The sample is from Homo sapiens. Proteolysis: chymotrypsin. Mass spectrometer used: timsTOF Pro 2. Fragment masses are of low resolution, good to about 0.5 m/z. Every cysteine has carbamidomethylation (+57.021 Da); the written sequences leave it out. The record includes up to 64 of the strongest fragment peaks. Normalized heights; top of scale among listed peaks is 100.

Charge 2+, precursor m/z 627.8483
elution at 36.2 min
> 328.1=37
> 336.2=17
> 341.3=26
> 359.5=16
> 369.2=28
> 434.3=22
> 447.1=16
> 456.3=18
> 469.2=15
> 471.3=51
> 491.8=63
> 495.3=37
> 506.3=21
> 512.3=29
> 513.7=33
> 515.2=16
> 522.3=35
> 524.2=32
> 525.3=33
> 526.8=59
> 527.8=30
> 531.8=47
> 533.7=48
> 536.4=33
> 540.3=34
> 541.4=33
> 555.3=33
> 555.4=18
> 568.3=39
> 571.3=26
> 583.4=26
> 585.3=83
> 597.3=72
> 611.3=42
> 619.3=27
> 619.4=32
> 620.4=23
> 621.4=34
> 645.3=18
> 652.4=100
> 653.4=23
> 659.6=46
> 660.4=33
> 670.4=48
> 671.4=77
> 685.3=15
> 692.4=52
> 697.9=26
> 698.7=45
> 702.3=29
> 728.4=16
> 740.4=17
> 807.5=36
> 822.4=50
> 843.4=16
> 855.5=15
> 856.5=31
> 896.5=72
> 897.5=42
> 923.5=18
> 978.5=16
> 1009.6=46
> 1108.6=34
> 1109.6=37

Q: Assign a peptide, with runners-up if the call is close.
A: SPIASTLPELVQ
Confidence in the match: 0.99
Close rivals: nothing close

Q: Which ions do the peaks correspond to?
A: {"341.3": "a4 or y3-H2O", "369.2": "b4", "456.3": "b5", "585.3": "y5", "652.4": "b7-H2O", "653.4": "b7-H2O isotope", "670.4": "b7", "896.5": "b9", "897.5": "b9 isotope", "1009.6": "b10", "1108.6": "b11"}

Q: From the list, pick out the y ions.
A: y5.